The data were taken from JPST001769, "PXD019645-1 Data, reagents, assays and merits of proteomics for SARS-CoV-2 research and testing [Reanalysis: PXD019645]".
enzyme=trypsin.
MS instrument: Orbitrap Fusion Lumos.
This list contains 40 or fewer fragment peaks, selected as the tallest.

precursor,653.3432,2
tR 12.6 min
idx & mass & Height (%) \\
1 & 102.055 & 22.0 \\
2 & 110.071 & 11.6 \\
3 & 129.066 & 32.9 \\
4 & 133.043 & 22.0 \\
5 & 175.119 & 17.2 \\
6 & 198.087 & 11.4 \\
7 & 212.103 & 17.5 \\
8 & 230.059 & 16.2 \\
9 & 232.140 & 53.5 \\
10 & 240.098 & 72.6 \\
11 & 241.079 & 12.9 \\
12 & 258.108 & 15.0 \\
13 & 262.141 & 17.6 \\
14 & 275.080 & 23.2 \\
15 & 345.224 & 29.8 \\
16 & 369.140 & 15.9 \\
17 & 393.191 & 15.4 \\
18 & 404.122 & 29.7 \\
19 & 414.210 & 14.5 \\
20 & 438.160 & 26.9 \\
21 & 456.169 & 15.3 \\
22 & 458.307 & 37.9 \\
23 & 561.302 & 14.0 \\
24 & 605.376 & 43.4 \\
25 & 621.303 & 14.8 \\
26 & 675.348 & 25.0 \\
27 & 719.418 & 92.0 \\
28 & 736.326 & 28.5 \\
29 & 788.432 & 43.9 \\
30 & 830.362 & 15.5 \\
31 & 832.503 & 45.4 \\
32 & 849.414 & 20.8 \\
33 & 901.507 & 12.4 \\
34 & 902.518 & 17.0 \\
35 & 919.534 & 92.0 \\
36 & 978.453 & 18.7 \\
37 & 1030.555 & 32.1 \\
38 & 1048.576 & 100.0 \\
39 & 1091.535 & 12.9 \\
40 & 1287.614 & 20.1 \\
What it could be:
  EQESLNFLIGR - almost certain, 99%
Error: -0.5 ppm; Share of listed intensity explained: 58%; Bond coverage: 9 of 10; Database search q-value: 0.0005; Residues whose order the peaks leave open: E1-Q2
Assignments:
a1 102.055
y1 175.119
y2 232.140
b2-H2O 240.098
b2-NH3 241.079
b2 258.108
y3 345.224
b3-H2O 369.140
b4-H2O 456.169
y4 458.307
y5 605.376
y6 719.418
b7-H2O 830.362
y7 832.503
y8 919.534
y9 1048.576